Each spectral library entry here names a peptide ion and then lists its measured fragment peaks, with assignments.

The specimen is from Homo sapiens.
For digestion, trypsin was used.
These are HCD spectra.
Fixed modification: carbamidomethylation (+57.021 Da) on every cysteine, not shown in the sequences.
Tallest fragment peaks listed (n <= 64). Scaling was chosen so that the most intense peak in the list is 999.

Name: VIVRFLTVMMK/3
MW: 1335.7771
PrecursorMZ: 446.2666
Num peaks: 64
102.06 37
104.05 689 imm. M
110.07 161
120.08 371 imm. F
129.10 526 y1-H2O
130.07 46
130.09 400 y1-NH3
133.04 39
136.08 91
147.11 999 y1
159.11 43
173.13 64 internal-TV-CO
175.12 50
185.17 930 a2
201.12 109 internal-TV
213.16 162 b2
233.17 138 internal-FL-CO
235.09 46
239.15 71
244.17 44
255.15 71
256.18 51 internal-VR
260.15 77 y2-H2O
260.20 176
261.16 70 internal-FL
272.18 432
278.15 471 y2
300.17 165
315.67 106
332.16 46 internal-TVM
333.18 47
350.75 67
401.26 56
409.19 226 y3
429.25 64
468.33 67 b4
488.33 58
493.28 64
508.26 84 y4
516.33 45 internal-IVRF
562.82 658 y9 2+
599.37 53
609.31 108 y5
615.40 83 b5
617.38 108
619.36 388 y10 2+
630.34 79
664.29 43
672.43 38
688.45 91
716.45 318
730.46 63
801.54 52
811.53 39 b7-H2O
819.49 135
829.53 205 b7
847.49 389
869.47 46 y7
932.57 56
950.53 121
960.57 232
978.53 137
1063.62 69
1091.61 74
Confidence: 0.99

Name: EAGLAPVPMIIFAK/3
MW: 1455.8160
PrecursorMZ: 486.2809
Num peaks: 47
114.09 65
120.08 999 imm. F
126.64 64
129.10 126 y1-H2O
130.09 147 y1-NH3
147.11 187 y1
153.10 157
155.08 84
169.10 98
169.13 357
175.12 117
191.12 85
201.11 175 internal-PM-CO
218.15 147 y2
227.18 87 internal-II
229.10 521 internal-PM
231.56 79
232.37 78
232.40 83
242.15 99 internal-AGL
255.02 102
270.14 95
325.19 405
342.18 416 internal-PMI
353.18 174 b4-H2O
365.22 367 y3
371.19 128 b4
410.24 606 y7 2+
414.24 154 a5
424.22 244 b5-H2O
442.23 541 b5
454.99 115
455.97 112
465.97 105
478.30 426 y4
497.00 693
591.39 226 y5
618.79 121
624.30 163
646.26 117
653.82 147
654.31 363
675.66 120
710.57 193
722.43 175 y6
819.48 896 y7
1455.85 147
Confidence: 0.99

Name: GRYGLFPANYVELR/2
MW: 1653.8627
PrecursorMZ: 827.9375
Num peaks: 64
115.09 65
120.08 264 imm. F
129.10 193
130.09 79
136.08 279 imm. Y
147.11 162
158.09 106 y1-NH3
173.13 83
175.12 557 y1
183.58 220
197.10 241 b2-NH3
200.14 187
201.12 91
212.10 248
214.13 195 b2
219.15 97
228.13 125
247.14 97
261.16 108
271.18 117 y2-NH3
283.14 100 internal-PAN
288.20 999 y2
307.14 74
325.19 361
329.19 106
330.18 103
339.17 130
348.19 79
390.20 120
417.19 108 b4-NH3
438.27 132
452.25 74
502.28 75
503.28 158
530.27 112 b5-NH3
547.30 73 b5
567.31 197
570.29 106 b10 2+
616.37 69
666.38 74 a6
677.35 84 b6-NH3
681.36 66
682.35 72
694.37 216 b6
760.42 68
810.43 258
810.92 105
819.43 180 parent-NH3 2+
858.98 88
944.49 106 y8-NH3
961.51 673 y8
976.50 117 b9
1008.54 78
1042.53 72
1079.57 77
1108.58 269 y9
1139.56 103 b10
1238.63 109 b11
1278.68 127 y11
1339.68 131 a12
1367.68 630 b12
1441.75 213 y12
1480.77 107 b13
1592.83 76
Confidence: 0.99